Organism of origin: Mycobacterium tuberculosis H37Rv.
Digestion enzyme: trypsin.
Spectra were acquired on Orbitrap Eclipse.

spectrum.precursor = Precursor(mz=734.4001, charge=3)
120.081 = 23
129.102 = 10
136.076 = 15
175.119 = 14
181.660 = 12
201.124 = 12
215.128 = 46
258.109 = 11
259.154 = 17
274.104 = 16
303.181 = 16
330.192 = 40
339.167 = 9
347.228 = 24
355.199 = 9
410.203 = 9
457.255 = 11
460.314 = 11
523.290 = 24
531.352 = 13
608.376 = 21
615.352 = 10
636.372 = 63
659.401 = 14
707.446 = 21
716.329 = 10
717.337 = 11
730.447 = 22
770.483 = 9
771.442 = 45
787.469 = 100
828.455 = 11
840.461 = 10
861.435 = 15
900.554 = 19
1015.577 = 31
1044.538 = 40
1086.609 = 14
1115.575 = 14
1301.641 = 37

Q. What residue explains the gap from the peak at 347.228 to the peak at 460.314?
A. The residue matching the gap of 113.086 is leucine or isoleucine (L/I), residue mass 113.084.

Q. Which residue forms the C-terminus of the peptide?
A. K = lysine.

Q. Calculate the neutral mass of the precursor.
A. 2200.178 Da, where the mass equals 3 times (m/z − 1.00728).

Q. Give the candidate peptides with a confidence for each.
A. LPSGLFGVSADAADLGAQALSLK
Probability correct: 0.98

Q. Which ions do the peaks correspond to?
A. 787.469: y8, 771.442: b8, 1044.538: b11, 1301.641: b14, 1015.577: y10, 347.228: y3, 120.081: immonium F, 730.447: y7, 900.554: y9, 274.104: int. SAD, 1086.609: y11, 1115.575: b12, 531.352: y5, 201.124: int. LS, 258.109: int. ADA, 460.314: y4, 129.102: y1-H2O, 615.352: b6, 840.461: b9-H2O, 355.199: b4

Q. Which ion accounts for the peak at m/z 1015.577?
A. m/z 1015.577: y10, the last 10 residues (DLGAQALSLK), charge 1+.

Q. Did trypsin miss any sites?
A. No, none.